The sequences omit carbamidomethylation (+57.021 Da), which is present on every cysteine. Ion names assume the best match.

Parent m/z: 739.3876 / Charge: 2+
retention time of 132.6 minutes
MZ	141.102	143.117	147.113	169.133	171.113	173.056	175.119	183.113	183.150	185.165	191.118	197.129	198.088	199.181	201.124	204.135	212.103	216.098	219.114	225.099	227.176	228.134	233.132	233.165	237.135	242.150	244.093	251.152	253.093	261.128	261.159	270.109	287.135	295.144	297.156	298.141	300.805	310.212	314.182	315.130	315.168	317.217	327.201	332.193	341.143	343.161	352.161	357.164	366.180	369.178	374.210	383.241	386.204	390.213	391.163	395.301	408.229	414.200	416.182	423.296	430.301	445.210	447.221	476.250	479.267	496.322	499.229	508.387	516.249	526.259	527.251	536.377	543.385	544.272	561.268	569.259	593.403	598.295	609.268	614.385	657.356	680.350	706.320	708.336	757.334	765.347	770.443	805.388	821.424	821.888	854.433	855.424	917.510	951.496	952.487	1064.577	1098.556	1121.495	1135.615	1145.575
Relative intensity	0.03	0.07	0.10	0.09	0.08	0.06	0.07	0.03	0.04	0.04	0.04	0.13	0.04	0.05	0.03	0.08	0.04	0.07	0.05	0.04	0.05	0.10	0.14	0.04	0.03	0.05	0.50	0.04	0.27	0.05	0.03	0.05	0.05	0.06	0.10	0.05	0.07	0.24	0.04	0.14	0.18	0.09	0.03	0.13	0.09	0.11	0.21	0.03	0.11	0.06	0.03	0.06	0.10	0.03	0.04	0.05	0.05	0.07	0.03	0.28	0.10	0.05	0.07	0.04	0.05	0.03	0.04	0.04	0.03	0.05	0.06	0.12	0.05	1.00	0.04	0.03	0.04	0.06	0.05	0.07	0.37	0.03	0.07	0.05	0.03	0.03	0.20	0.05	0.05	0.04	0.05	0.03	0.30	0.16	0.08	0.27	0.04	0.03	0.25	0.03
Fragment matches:
143.117  int AV-CO
147.113  y1
171.113  int AV
173.056  b2
191.118  int AF-CO
199.181  int IL-CO
204.135  y2
216.098  a3
219.114  int AF
227.176  int IL
233.165  int FI-CO
242.150  int AVA
244.093  b3
261.159  int FI
295.144  int FF
314.182  y3-H2O
315.168  y3-NH3
332.193  y3
341.143  int PDQ
343.161  b4
366.180  int AFF
386.204  a5
408.229  int FFI
414.200  b5
447.221  y4
479.267  int AFFI
526.259  y5-H2O
527.251  y5-NH3
544.272  y5
561.268  b6
657.356  y6
708.336  b7
770.443  y7
821.424  b8
917.510  y8
1064.577  y9
1135.615  y10
Proposed sequence: GDAVAFFILPDQGK (99%)
Modified residues: none; Theoretical neutral mass: 1476.7613 Da; Mass error: -0.4 ppm; Explained intensity: 53%; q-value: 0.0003; Species: Rattus norvegicus; Residues whose order the peaks leave open: G1-D2

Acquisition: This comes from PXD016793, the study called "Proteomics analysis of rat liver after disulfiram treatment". Source species: Rattus norvegicus. Recorded for this sample: strain: Sprague-Dawley; material: liver; treatment: disulfiram; dose: 100 mg/kg body weight; medium: standard diet; time: 12 weeks. Cleavage enzyme: trypsin. Peptides were fragmented with HCD and the spectra were recorded on Q Exactive.